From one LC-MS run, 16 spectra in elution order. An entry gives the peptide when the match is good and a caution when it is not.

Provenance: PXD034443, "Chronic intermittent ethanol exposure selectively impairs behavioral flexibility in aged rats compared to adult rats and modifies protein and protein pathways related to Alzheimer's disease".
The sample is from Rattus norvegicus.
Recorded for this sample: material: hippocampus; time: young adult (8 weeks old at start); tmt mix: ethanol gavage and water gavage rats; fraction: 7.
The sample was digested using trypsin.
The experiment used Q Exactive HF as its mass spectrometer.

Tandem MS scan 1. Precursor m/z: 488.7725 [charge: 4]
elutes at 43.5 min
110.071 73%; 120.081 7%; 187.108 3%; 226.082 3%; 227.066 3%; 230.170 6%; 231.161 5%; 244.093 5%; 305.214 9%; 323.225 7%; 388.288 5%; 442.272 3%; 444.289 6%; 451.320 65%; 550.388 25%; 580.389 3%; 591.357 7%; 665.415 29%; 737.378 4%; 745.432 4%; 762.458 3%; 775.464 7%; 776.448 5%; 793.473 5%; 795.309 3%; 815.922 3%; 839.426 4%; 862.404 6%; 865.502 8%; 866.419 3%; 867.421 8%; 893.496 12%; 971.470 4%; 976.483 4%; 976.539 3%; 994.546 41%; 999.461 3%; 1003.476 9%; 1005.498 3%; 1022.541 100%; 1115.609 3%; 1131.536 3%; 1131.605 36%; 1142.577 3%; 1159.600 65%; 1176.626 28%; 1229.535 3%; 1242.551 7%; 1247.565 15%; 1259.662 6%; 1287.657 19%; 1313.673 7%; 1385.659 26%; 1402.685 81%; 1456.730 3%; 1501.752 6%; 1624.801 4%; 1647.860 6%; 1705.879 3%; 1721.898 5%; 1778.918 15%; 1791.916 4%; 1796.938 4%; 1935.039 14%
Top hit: (tmtpro)-RFPGMEHQDVK(tmtpro), 99%
PTMs: a TMTpro tag on the N-terminus and a TMTpro tag on K11; Protein's organism: Rattus norvegicus; Neutral mass: 1951.061 Da
Interpreted peaks: imm H at 110.071, imm F at 120.081, b1(2+) at 231.161, int. QD at 244.093, tag ion at 305.214, y1 at 451.320, y2 at 550.388, a2 at 580.389, b2-NH3 at 591.357, y3 at 665.415, y10-H2O(2+) at 737.378, b4-NH3 at 745.432, b4 at 762.458, y4-H2O at 775.464, y4-NH3 at 776.448, y4 at 793.473, a5 at 865.502, b5 at 893.496, p(2+) at 976.539, a6 at 994.546, b6 at 1022.541, a7 at 1131.605, b7-NH3 at 1142.577, b7 at 1159.600, a8 at 1259.662, b8 at 1287.657, b9-NH3 at 1385.659, b9 at 1402.685, b10 at 1501.752

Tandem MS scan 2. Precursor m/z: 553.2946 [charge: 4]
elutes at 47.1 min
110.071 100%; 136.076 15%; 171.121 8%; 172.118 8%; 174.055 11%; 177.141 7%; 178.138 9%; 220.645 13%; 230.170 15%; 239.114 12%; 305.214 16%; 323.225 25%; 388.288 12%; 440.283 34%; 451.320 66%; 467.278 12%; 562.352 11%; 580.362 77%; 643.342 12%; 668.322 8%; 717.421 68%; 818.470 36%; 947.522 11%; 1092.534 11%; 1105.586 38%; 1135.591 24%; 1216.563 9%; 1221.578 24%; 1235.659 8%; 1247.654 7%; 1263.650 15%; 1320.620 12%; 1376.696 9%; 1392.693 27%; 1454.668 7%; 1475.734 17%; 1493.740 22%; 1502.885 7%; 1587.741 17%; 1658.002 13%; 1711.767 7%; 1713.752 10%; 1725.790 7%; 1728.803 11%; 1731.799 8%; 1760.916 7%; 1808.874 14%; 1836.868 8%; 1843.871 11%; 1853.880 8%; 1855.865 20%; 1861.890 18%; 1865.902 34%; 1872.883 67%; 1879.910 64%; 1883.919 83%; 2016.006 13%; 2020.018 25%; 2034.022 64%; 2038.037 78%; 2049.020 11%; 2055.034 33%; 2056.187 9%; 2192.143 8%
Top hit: unassigned
Neutral mass: 2209.149 Da

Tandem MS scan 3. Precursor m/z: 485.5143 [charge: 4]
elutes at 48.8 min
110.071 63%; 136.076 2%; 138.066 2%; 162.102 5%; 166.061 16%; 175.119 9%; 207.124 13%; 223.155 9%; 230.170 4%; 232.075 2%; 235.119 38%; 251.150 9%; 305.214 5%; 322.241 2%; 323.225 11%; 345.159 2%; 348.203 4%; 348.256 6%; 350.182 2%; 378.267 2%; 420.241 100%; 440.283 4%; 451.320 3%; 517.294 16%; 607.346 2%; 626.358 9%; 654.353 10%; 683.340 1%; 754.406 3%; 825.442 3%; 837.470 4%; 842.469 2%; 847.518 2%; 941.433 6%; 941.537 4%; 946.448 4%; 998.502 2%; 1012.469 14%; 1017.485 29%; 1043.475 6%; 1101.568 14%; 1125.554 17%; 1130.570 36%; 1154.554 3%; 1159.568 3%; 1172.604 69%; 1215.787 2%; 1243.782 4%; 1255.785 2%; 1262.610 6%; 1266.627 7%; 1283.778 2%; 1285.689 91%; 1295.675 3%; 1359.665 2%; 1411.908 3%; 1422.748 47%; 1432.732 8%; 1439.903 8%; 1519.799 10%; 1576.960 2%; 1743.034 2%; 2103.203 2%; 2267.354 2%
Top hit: unassigned
Neutral mass: 1938.028 Da

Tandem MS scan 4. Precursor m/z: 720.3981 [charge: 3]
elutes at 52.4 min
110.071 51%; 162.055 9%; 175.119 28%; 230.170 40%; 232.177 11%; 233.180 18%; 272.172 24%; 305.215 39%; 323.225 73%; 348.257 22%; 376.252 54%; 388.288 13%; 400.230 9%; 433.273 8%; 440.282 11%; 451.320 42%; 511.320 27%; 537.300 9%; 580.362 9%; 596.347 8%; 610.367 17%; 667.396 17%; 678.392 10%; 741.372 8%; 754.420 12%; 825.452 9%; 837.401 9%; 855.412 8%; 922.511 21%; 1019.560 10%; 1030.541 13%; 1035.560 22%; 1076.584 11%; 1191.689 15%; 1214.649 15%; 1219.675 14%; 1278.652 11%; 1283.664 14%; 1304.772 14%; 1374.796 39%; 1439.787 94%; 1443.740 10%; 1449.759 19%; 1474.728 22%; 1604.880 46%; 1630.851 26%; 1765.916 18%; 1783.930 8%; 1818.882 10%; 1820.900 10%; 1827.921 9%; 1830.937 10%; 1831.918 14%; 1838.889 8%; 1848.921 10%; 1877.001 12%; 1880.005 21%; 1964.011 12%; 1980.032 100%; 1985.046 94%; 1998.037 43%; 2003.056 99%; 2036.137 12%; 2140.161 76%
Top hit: not identified
Neutral mass: 2158.172 Da

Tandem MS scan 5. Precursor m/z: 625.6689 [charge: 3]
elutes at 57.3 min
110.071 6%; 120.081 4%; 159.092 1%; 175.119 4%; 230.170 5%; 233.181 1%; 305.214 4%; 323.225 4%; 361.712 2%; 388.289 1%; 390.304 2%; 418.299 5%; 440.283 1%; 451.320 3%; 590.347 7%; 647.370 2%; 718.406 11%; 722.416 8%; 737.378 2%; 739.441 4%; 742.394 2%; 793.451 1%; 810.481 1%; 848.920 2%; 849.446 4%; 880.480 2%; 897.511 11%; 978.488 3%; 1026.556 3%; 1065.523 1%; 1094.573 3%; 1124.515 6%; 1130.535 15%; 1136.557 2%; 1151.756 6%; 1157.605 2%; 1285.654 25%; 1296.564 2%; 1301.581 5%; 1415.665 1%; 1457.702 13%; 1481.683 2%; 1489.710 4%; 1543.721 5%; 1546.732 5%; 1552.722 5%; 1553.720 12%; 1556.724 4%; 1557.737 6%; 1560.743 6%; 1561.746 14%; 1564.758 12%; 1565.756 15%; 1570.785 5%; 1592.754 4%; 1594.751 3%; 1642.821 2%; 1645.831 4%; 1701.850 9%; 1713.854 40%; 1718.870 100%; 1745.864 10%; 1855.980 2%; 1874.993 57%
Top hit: unassigned
Neutral mass: 1873.985 Da

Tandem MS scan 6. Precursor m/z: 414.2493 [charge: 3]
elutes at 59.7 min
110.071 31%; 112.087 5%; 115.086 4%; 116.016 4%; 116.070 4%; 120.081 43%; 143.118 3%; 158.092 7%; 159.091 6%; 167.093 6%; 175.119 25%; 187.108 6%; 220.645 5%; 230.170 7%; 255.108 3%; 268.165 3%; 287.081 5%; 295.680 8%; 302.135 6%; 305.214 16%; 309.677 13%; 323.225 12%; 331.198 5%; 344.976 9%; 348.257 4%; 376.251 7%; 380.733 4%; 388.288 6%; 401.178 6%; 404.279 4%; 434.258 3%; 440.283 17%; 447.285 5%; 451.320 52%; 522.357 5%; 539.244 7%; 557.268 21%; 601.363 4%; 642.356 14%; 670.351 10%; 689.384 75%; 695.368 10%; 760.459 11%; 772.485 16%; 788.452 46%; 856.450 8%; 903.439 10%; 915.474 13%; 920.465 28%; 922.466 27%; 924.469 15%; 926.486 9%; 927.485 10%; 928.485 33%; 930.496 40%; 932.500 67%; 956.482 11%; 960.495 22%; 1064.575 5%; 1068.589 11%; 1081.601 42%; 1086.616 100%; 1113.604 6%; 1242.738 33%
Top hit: unidentified
Neutral mass: 1239.726 Da

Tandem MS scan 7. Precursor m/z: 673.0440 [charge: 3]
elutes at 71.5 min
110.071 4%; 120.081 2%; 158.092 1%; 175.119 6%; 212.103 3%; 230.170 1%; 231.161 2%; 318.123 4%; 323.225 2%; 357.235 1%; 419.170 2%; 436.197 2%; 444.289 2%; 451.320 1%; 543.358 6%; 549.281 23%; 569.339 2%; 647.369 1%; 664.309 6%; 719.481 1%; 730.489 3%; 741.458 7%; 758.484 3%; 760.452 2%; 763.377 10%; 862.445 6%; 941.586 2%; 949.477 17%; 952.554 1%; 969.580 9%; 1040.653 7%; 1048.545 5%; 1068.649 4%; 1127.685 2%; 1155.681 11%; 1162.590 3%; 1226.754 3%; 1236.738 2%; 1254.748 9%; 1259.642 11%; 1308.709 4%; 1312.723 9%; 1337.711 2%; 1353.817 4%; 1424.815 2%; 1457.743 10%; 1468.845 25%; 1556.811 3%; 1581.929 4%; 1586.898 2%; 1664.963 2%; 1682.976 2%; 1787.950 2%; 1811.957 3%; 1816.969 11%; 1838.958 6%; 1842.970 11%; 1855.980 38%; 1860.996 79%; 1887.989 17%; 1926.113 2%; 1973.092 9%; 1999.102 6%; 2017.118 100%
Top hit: no reliable match
Neutral mass: 2016.110 Da

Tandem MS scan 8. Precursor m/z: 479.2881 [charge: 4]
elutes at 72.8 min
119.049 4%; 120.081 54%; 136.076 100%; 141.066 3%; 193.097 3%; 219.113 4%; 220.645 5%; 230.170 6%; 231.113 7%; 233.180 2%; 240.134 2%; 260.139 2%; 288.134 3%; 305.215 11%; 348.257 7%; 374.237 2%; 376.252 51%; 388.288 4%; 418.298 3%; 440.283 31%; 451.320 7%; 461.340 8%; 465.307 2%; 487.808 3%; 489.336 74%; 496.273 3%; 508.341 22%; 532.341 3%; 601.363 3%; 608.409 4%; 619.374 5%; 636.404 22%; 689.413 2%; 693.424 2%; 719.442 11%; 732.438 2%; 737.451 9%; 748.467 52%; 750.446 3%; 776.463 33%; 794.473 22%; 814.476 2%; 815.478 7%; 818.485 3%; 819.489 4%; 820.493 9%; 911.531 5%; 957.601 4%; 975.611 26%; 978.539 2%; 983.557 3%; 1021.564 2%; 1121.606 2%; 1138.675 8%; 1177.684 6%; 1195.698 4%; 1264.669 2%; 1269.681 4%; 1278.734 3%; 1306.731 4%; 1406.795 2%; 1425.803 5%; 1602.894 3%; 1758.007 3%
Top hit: unassigned
Neutral mass: 1913.123 Da

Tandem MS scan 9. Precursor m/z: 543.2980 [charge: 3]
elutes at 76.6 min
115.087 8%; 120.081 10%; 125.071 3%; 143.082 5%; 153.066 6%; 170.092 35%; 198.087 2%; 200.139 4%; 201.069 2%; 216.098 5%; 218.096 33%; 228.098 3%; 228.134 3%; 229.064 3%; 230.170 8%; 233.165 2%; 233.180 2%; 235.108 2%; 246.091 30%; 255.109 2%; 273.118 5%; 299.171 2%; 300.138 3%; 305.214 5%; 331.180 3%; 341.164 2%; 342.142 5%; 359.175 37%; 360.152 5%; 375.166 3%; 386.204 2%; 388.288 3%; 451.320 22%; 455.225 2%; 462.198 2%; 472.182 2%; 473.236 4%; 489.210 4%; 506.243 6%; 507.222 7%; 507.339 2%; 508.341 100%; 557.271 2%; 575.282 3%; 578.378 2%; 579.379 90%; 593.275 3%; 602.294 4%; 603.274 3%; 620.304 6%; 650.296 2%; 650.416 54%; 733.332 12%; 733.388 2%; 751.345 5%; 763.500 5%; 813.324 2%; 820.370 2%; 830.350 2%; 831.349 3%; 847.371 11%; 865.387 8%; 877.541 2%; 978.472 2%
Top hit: no confident match
Neutral mass: 1626.872 Da

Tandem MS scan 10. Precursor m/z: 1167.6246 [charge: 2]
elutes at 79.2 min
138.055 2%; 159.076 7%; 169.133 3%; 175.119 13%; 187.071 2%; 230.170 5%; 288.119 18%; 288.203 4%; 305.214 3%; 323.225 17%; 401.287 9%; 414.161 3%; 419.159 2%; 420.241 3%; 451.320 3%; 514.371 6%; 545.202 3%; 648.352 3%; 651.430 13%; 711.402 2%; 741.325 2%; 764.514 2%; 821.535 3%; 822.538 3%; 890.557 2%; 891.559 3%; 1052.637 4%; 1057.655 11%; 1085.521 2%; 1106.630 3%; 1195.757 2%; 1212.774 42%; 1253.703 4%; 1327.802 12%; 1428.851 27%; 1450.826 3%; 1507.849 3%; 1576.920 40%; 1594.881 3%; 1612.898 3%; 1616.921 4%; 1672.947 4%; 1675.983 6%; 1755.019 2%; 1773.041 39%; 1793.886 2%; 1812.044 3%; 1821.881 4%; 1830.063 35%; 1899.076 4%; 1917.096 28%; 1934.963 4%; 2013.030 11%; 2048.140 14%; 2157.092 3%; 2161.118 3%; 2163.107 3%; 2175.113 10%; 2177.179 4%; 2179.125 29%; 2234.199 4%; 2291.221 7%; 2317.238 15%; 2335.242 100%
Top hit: (tmtpro)-TGEMSGPVFTDSGIHIILR, 90%
PTMs: a TMTpro tag on the N-terminus; Protein's organism: Rattus norvegicus; Neutral mass: 2333.235 Da
Interpreted peaks: y1 at 175.119, y2 at 288.203, tag ion at 305.214, y3 at 401.287, y4 at 514.371, y5 at 651.430, y6 at 764.514, y7 at 821.535, y8-H2O at 890.557, y10-H2O at 1106.630, y11-H2O at 1253.703

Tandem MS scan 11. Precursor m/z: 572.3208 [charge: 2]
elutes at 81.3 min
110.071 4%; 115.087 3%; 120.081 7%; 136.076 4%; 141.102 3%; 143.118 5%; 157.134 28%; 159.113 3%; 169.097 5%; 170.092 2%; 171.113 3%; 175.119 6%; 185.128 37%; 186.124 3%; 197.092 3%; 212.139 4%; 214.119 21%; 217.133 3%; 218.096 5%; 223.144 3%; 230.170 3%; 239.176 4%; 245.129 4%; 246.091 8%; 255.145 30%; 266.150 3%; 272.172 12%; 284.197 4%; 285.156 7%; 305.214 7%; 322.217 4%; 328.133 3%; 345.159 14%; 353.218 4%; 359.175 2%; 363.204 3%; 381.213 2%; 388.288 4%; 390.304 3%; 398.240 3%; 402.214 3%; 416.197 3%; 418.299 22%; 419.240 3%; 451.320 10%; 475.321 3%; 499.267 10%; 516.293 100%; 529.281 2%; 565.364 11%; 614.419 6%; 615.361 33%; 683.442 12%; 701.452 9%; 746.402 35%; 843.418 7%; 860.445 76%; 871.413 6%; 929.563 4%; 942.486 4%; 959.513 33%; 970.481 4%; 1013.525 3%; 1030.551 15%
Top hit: none found
Neutral mass: 1142.627 Da

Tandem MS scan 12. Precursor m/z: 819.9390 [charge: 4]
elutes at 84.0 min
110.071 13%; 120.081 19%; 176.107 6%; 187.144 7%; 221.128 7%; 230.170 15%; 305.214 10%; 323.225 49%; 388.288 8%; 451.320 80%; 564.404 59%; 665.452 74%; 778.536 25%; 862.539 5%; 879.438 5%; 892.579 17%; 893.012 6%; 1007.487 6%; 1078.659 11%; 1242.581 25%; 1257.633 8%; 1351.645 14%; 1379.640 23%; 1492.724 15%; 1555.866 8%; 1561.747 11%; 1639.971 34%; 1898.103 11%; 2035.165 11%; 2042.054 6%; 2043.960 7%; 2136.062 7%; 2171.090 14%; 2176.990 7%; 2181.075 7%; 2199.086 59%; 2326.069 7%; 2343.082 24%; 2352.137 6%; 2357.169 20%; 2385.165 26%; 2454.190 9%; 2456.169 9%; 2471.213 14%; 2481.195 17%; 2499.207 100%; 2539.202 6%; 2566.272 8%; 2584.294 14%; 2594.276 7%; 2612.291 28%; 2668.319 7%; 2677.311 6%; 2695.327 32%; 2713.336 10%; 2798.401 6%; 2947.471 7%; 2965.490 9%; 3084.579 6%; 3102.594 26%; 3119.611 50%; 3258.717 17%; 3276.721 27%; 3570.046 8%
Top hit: (tmtpro)-FTDDDK(tmtpro)TDHLSWEWNLTIK(tmtpro), 90%
PTMs: a TMTpro tag on the N-terminus, a TMTpro tag on K6 and a TMTpro tag on K19; Protein's organism: Rattus norvegicus; Neutral mass: 3275.727 Da
Interpreted peaks: imm H at 110.071, imm F at 120.081, tag ion at 305.214, y1 at 451.320, y2 at 564.404, y3 at 665.452, y4 at 778.536, y5 at 892.579, y6 at 1078.659, a13 at 2171.090, b13-H2O at 2181.075, b13 at 2199.086, a14 at 2357.169, b14 at 2385.165, a15 at 2471.213, b15-H2O at 2481.195, b15 at 2499.207, a16 at 2584.294, b16-H2O at 2594.276, b16 at 2612.291, b17-H2O at 2695.327, b17 at 2713.336, p at 3276.721

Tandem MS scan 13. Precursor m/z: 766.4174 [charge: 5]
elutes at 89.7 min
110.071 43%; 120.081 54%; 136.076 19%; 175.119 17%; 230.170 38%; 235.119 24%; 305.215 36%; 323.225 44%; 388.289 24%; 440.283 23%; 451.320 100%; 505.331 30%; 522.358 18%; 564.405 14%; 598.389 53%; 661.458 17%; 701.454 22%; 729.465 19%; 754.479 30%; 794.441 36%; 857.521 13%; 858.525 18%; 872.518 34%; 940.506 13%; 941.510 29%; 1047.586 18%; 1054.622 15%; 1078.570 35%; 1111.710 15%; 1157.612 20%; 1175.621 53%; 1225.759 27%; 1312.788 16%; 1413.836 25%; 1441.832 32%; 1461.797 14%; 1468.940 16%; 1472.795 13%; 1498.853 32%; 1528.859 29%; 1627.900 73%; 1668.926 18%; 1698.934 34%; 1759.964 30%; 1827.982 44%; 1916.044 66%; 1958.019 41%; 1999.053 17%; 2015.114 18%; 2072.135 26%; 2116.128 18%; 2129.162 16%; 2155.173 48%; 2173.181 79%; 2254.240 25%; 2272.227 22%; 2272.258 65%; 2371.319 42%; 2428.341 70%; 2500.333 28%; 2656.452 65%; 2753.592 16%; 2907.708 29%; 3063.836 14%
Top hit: (tmtpro)-K(tmtpro)LNFNSEGEAEELMVDNWRPAQPLK(tmtpro), 99%
PTMs: a TMTpro tag on the N-terminus, a TMTpro tag on K1 and a TMTpro tag on K25; Protein's organism: Rattus norvegicus; Neutral mass: 3827.051 Da
Interpreted peaks: imm F at 120.081, tag ion at 305.215, y1 at 451.320, y2 at 564.405, y3 at 661.458, b4 at 1111.710, b5 at 1225.759, b6 at 1312.788, y9 at 1413.836, b7 at 1441.832, b8 at 1498.853, y10 at 1528.859, b9 at 1627.900, b10 at 1698.934, b11 at 1827.982

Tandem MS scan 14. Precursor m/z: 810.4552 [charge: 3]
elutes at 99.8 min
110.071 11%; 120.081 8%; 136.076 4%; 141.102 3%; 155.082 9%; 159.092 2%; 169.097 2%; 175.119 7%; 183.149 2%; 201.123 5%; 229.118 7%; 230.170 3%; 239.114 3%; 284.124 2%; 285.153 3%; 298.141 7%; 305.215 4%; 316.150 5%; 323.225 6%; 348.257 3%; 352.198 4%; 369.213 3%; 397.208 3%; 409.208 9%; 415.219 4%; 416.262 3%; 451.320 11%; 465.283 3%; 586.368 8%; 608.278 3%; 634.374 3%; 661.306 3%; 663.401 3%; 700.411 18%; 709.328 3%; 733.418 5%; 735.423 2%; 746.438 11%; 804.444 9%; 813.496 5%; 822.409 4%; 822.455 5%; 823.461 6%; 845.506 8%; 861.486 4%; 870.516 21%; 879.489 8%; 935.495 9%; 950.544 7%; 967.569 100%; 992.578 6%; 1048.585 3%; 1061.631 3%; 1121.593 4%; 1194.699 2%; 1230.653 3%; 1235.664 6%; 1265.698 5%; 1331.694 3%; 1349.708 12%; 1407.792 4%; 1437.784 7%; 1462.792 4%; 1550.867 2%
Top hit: no reliable match
Neutral mass: 2428.344 Da

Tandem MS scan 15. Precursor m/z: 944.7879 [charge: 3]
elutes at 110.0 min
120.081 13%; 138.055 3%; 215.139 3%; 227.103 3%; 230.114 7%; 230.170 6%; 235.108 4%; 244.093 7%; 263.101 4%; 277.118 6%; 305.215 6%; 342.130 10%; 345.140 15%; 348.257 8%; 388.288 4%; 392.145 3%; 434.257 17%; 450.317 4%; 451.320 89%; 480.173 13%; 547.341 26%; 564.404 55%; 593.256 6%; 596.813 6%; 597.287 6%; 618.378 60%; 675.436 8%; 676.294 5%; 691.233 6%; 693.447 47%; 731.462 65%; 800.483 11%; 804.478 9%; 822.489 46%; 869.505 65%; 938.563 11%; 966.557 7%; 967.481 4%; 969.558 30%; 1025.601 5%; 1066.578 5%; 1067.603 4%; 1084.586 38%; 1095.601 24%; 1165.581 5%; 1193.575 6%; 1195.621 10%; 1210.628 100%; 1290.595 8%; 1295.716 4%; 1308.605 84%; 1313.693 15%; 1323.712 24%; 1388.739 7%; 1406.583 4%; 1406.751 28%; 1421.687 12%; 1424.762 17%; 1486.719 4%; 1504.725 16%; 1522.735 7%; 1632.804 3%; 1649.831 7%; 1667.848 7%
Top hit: unidentified
Neutral mass: 2831.342 Da

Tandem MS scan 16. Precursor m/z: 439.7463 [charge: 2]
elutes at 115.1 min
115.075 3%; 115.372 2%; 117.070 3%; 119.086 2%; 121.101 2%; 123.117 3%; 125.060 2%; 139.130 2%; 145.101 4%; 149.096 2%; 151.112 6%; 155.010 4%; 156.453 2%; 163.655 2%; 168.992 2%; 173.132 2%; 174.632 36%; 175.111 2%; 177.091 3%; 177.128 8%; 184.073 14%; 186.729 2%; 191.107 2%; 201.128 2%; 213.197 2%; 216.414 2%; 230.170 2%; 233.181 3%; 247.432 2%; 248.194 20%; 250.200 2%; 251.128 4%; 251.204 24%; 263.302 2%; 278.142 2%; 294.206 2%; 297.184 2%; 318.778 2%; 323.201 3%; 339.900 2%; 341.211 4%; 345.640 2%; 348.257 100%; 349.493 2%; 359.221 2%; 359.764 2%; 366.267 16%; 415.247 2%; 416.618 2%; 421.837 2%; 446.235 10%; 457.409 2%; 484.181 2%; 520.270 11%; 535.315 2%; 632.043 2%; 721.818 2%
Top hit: unknown
Neutral mass: 877.478 Da